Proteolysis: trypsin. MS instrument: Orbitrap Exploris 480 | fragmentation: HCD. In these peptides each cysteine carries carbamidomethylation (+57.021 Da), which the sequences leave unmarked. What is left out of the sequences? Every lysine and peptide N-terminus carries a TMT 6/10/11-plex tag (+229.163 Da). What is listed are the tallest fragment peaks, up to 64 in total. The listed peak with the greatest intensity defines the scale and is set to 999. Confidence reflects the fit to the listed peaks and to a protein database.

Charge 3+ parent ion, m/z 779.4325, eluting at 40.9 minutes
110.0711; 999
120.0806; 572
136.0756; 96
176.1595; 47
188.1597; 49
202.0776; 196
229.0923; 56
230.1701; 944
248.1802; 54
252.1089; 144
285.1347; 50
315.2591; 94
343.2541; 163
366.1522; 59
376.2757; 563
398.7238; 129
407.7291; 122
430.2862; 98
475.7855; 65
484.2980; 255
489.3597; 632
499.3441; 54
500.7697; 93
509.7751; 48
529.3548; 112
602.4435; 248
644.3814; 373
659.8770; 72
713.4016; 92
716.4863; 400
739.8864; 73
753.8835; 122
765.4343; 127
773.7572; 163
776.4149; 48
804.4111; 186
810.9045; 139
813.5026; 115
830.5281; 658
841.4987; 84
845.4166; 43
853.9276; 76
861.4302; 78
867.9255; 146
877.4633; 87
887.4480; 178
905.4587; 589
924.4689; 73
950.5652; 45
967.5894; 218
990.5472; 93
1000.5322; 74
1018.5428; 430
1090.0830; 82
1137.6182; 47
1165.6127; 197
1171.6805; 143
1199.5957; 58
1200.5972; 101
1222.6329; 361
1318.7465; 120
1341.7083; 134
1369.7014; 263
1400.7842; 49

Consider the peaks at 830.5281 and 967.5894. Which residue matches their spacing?
Spacing 137.0613 -> histidine (H), residue mass 137.0589.

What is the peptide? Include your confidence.
ISVDCTIFGFHNNILK
Chance of being right: 0.99
Competing matches: -

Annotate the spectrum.
110.0711 → immonium H
230.1701 → cleaved tag
830.5281 → y5
489.3597 → y2
905.4587 → b6
120.0806 → immonium F
376.2757 → y1
1018.5428 → b7
716.4863 → y4
644.3814 → b4
1222.6329 → b9
1369.7014 → b10
484.2980 → y6^2
602.4435 → y3
967.5894 → y6
1165.6127 → b8
804.4111 → b5
887.4480 → b6-H2O
773.7572 → prec-NH3^3
343.2541 → b1
867.9255 → b13^2
252.1089 → internal HN
1171.6805 → y8
810.9045 → b12^2
1341.7083 → a10
753.8835 → b11^2
1318.7465 → y9
813.5026 → y5-NH3
529.3548 → b3
430.2862 → b2
315.2591 → a1
990.5472 → a7
877.4633 → a6
1000.5322 → b7-H2O
924.4689 → b14^2
659.8770 → y9^2
475.7855 → y6-NH3^2
366.1522 → internal HNN
229.0923 → internal NN
285.1347 → internal FH
776.4149 → a5
1137.6182 → a8
950.5652 → y6-NH3

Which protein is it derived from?
NUDIX domain-containing protein (EG352_01725, A0AAD0YSG6, Chryseobacterium indologenes), residues 25 to 40; it is shared, with other genes numbering 2.

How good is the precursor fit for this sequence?
A theoretical m/z of 779.4327 puts the error at -0.3 ppm.